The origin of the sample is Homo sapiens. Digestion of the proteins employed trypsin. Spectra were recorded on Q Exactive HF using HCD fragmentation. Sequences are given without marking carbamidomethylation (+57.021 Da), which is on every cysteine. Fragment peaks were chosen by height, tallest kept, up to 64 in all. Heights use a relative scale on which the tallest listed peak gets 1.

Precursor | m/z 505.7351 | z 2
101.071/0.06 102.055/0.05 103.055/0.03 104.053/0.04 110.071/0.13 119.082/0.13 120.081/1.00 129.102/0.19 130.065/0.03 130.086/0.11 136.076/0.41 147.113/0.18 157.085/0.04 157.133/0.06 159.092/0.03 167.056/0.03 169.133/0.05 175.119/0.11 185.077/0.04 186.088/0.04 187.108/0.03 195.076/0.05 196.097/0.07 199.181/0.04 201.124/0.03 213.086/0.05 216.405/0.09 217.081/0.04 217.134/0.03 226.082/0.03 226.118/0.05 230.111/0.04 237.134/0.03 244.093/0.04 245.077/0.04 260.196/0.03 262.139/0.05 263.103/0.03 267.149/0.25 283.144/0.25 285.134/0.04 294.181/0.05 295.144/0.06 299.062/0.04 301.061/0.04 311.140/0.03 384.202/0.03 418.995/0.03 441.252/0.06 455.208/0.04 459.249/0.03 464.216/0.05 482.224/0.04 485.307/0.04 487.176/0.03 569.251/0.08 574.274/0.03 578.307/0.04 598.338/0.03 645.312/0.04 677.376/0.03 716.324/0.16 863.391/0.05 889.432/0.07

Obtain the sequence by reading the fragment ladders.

Precursor m/z 505.7351 at 2+ works out to 1009.456 Da neutral mass.

Beginning at water plus a proton (19.018), read the y ions from the C-terminus:
y1 147.113: +128.095 = K
y2 262.139: +115.026 = D
y4 482.224: +220.085 = possibly G + Y (order not shown)
y5 569.251: +87.027 = S
y6 716.324: +147.073 = F
y7 863.391: +147.067 = F
Delta (MH+ - last y): 147.07 = F

Together the steps give FFFS[220.085]DK, with each open stretch written as its mass.

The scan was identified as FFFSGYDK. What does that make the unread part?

220.085 Da is GY, whose residues add up to 220.085.
Total: 1009.455 Da calculated, 1009.456 Da from the precursor.

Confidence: very high
Interpreted peaks: F immonium 120.081, y1-H2O 129.102, y1-NH3 130.086, Y immonium 136.076, y1 147.113, y2 262.139, a2 267.149, y5++ 285.134, b2 295.144, y4-H2O 464.216, y4 482.224, y5 569.251, y6 716.324, y7 863.391